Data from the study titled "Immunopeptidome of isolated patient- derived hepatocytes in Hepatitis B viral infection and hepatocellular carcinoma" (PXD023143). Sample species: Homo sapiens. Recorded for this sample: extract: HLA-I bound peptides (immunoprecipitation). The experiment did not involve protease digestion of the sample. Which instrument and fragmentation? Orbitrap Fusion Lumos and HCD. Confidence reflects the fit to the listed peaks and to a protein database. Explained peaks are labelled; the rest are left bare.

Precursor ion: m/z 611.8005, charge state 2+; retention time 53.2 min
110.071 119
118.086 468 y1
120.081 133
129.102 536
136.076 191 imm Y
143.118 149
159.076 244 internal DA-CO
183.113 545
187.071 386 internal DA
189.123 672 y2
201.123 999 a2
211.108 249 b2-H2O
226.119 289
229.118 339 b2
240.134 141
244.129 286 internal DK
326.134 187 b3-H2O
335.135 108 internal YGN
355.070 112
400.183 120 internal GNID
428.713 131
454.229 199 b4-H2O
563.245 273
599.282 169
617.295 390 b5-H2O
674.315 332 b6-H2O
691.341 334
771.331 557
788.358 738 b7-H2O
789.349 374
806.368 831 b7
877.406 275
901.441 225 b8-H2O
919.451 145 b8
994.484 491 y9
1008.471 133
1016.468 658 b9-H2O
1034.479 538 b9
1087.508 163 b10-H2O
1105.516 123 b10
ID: EVDKYGNIDAV (99%)
Molecular formula: C53H83N13O20
Monoisotopic mass: 1221.5877 Da
Error: -1.1 ppm
Matched intensity: 68%
Backbone bonds with an ion: 5 of 10
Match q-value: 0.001
Protein match: Glycine dehydrogenase (decarboxylating), mitochondrial (GLDC, P23378)
Position in protein: 669-679
Taxon: Homo sapiens
Observed mass: 1221.586 Da
Order taken from the database: E1-V2, D3-N7